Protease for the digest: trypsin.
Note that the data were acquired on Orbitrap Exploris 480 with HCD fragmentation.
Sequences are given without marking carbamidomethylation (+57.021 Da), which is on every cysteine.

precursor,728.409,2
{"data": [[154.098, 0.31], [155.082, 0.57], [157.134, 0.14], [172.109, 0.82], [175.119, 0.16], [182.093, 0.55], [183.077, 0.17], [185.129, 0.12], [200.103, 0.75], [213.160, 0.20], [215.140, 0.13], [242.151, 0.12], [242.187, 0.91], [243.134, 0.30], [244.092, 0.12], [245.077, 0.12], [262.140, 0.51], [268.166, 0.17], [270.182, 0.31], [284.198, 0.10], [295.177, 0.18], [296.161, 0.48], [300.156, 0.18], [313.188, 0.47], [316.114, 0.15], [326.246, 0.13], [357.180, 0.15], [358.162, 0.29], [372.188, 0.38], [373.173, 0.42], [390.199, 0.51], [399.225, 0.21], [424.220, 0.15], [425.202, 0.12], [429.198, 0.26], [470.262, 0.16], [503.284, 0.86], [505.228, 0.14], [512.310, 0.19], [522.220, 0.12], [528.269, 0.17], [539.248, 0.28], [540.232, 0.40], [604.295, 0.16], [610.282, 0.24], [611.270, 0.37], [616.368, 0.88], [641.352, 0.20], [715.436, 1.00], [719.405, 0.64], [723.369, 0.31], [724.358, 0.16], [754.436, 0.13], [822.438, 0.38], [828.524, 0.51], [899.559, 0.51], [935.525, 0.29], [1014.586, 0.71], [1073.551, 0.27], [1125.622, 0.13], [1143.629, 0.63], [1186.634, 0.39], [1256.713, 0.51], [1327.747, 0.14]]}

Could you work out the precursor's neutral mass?
The value is 1454.803 Da, the product of (m/z − 1.00728) and 2.

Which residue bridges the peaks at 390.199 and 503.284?
The gap amounts to 113.085; the matching residue is leucine or isoleucine (L/I) at residue mass 113.084.

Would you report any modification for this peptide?
No modification to report.

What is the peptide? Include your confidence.
QALEDAIVLLQDK
Certainty: very strong, 99%

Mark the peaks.
157.134 -> int(AL-CO), 172.109 -> a2, 182.093 -> b2-H2O, 183.077 -> b2-NH3, 185.129 -> int(AL), 200.103 -> b2, 213.160 -> int(IV), 215.140 -> int(LE-CO), 242.151 -> int(LQ), 243.134 -> int(LE), 244.092 -> int(QD), 245.077 -> int(ED), 262.140 -> y2, 284.198 -> int(AIV), 295.177 -> b3-H2O, 296.161 -> b3-NH3, 300.156 -> int(DAI), 313.188 -> b3, 316.114 -> int(EDA), 326.246 -> int(IVL), 357.180 -> int(LQD), 358.162 -> int(LED), 372.188 -> y3-H2O, 373.173 -> y3-NH3, 390.199 -> y3, 399.225 -> int(DAIV), 424.220 -> b4-H2O, 425.202 -> b4-NH3, 429.198 -> int(ALED), 470.262 -> int(LLQD), 503.284 -> y4, 539.248 -> b5-H2O, 540.232 -> b5-NH3, 610.282 -> b6-H2O, 611.270 -> b6-NH3, 616.368 -> y5, 715.436 -> y6, 719.405 -> precursor-H2O++, 723.369 -> b7-H2O, 724.358 -> b7-NH3, 822.438 -> b8-H2O, 828.524 -> y7, 899.559 -> y8, 935.525 -> b9-H2O, 1014.586 -> y9, 1125.622 -> y10-H2O, 1143.629 -> y10, 1256.713 -> y11, 1327.747 -> y12

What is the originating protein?
T-complex protein 1 subunit gamma (101744569, A0A8R1WM51), residues 128 to 140.

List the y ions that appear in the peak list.
y2, y3, y4, y5, y6, y7, y8, y9, y10, y11 and y12.